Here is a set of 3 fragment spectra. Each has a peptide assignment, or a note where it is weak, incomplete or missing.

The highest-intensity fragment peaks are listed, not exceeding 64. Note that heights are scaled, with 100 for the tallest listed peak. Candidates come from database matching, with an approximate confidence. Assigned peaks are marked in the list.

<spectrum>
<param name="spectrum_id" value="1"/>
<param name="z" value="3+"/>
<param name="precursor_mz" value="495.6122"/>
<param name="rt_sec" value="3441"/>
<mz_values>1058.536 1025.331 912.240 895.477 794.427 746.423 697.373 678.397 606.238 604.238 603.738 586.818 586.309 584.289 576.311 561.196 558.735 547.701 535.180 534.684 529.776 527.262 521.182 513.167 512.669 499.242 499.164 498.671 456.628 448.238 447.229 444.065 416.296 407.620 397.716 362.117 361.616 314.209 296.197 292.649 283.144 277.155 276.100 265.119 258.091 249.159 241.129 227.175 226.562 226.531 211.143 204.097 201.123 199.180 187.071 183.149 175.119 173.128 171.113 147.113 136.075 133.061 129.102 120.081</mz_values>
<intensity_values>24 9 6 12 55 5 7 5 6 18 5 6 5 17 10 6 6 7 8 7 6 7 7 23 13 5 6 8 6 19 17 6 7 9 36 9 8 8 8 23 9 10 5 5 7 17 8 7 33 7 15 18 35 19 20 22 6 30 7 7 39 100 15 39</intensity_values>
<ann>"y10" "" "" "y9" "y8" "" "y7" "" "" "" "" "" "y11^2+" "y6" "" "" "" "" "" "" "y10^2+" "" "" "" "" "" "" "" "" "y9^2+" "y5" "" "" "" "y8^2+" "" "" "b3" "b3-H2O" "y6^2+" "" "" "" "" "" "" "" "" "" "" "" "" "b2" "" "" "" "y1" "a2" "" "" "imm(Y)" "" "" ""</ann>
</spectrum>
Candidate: ISIIYTPLHGTGGR
P(correct): 99%
Other contenders: none close
Modifications: none
Protein match: Phospho-sugar mutase (CBS1_03985, A0ABX5QRM6)
Residues: 229-242
Taxon: Fervidobacterium changbaicum

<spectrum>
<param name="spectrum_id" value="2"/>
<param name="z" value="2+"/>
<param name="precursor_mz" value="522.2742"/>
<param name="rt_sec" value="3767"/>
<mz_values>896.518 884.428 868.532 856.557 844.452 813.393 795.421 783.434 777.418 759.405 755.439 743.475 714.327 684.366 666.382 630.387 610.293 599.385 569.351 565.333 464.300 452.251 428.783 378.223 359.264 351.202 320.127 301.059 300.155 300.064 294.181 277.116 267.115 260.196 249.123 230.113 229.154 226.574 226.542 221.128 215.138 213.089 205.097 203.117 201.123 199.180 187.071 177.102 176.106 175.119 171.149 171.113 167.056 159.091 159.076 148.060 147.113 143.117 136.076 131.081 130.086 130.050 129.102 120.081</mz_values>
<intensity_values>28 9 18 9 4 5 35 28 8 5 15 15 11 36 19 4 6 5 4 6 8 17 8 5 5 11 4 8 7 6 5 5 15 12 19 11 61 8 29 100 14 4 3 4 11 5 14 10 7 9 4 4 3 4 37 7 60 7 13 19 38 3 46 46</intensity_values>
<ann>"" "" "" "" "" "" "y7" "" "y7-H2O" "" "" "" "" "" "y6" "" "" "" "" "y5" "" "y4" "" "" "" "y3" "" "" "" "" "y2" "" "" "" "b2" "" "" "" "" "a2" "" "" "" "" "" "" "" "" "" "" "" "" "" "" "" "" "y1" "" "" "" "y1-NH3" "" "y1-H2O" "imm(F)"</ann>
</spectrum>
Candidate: TFETLTGFK
P(correct): 99%
Other contenders: none close
Modifications: none
Protein match: Phospho-sugar mutase (CBS1_03985, A0ABX5QRM6)
Residues: 371-379
Taxon: Fervidobacterium changbaicum

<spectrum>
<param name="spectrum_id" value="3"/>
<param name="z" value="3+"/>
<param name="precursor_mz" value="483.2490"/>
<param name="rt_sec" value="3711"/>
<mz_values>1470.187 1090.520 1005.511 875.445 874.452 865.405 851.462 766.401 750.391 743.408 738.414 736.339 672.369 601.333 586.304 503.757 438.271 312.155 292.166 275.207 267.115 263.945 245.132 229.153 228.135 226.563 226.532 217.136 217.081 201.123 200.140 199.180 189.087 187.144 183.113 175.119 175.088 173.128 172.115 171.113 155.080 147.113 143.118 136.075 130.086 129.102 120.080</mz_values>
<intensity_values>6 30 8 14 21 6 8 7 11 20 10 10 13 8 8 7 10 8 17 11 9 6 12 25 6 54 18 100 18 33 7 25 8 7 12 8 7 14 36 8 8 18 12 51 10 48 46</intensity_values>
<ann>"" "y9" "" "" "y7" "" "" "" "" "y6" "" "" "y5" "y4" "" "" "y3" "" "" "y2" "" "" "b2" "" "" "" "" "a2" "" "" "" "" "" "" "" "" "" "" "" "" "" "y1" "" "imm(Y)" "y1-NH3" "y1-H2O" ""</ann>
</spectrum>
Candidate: MIISEMAAYYKK
P(correct): 50%
Other contenders: MLISEMAAYYKK (50%)

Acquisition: Taxonomy: Fervidobacterium changbaicum. Conditions of this sample: strain: CBS-1; genome: CP026721. Peptides were produced with trypsin as the protease. Acquisition instrument: Orbitrap Exploris 480.